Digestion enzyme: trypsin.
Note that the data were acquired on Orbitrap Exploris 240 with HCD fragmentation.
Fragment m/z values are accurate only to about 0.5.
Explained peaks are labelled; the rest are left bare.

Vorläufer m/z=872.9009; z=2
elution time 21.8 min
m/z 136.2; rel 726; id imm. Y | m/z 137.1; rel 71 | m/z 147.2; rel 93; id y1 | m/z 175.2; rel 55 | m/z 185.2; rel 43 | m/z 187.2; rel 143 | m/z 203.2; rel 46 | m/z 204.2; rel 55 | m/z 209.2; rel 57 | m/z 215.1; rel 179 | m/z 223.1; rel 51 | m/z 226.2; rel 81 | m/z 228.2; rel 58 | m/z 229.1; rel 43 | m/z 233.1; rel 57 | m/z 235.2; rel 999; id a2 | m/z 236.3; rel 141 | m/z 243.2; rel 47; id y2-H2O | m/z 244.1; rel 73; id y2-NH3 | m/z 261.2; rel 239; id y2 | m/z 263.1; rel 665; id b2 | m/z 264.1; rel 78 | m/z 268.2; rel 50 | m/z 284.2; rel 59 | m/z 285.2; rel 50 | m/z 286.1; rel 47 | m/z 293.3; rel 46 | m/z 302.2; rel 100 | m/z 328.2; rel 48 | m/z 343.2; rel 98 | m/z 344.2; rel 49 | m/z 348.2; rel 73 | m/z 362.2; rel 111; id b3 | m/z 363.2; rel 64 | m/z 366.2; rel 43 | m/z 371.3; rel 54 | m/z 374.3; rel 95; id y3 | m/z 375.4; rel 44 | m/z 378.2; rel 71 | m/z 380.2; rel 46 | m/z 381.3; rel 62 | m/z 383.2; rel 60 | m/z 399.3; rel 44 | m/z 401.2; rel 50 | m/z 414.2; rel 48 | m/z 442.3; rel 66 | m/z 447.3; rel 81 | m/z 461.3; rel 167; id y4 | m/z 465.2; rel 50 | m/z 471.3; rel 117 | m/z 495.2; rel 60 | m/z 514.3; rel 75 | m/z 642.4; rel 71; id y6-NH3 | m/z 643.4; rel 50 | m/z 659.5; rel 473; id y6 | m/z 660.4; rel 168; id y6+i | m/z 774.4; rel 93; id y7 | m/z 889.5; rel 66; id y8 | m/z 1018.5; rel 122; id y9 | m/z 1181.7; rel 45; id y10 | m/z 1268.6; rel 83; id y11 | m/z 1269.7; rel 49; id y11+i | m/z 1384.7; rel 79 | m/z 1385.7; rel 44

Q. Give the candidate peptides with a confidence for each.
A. VYVDSYEDDPTSLNK
Chance of being right: 99%
Could also be: none

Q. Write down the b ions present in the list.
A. b2 and b3.

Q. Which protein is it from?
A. phosphoglucomutase (alpha-D-glucose-1,6-bisphosphate-dependent) (411897, A0A7M7TF99), residues 517 to 531.

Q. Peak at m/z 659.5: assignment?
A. The identity of the m/z 659.5 peak is y6: the last 6 residues (PTSLNK), charge 1+.

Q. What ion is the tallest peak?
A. The identity of the m/z 235.2 peak is a2: the first 2 residues (VY), charge 1+, minus CO.